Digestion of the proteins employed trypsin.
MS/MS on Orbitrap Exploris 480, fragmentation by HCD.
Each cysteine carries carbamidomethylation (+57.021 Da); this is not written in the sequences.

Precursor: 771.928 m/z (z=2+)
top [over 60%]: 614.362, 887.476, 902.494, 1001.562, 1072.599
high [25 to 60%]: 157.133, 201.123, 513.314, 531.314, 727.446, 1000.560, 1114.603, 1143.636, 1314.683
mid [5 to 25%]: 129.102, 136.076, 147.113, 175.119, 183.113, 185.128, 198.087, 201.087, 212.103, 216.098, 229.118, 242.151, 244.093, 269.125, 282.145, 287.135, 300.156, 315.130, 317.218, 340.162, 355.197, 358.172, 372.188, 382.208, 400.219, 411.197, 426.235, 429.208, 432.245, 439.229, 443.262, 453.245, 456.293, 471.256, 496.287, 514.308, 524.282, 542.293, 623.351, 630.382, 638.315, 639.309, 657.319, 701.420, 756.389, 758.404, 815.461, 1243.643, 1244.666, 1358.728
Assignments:
147.113: y1+ +K
317.218: y3+ +AV
432.245: y4+ +D
531.314: y5+ +V
630.382: y6+ +V
701.420: y7+ +A
815.461: y8+ +N
902.494: y9+ +S
1001.562: y10+ +V
1072.599: y11+ +A
1143.636: y12+ +A
1358.728: y15+ +GGT
185.128: b2+ +AL
242.151: b3+ +G
400.219: b5+ +GT
471.256: b6+ +A
542.293: b7+ +A
129.102: y1-H2O+
382.208: b5-H2O+
453.245: b6-H2O+
524.282: b7-H2O+
623.351: b8-H2O+
157.133: a2+
443.262: a6+
198.087: internal GGT-H2O
216.098: internal GGT
287.135: internal GGTA
372.188: internal AVSN
Suggested sequence: ALGGTAAVSNAVVDAVK
Assignment confidence: 99%
Lower-ranked matches: nothing close
Molecular formula: C66H115N19O23
Calculated mass: 1541.8413 Da
Backbone bonds with an ion: 13 of 16
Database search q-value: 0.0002
Observed mass: 1541.841 Da
Order taken from the database: A1-L2, G4-T5, A15-V16